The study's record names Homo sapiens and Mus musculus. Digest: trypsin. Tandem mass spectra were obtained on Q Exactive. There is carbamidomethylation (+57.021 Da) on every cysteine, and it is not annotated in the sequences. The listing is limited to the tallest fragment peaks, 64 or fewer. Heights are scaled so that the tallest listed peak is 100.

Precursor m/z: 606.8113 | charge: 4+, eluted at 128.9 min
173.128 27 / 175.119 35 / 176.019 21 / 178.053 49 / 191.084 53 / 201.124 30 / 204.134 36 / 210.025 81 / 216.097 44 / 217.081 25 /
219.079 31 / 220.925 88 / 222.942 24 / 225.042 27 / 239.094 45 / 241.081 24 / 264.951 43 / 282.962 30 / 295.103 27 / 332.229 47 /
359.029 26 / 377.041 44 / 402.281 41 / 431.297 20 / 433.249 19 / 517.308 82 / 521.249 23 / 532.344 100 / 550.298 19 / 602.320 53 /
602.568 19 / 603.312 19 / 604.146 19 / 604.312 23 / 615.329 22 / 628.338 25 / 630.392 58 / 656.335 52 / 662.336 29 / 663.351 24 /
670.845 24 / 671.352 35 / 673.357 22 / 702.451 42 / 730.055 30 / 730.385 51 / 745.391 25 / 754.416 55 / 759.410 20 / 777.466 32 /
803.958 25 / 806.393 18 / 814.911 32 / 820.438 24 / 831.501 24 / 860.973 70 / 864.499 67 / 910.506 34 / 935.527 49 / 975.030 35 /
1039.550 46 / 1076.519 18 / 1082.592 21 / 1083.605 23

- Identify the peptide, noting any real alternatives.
  1. MSQEEVNVFRLEMEGITVKGK (0.99)

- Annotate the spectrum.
  a2 191.084 | y2 204.134 | b2 219.079 | y3 332.229 | y4 431.297 | y5 532.344 | y7 702.451 | y13++ 754.416 | y14++ 803.958 | y15++ 860.973 | y16++ 910.506 | y17++ 975.030 | y18++ 1039.550
Probable co-eluting peptide: EREQIKSLNNQFASFIDKVR/4 at m/z 606.33, with y1 175.119 | y3 402.281 | y4 517.308 | y5 630.392 | b5 656.335 | y6 777.466 | y8 935.527 | y9 1082.592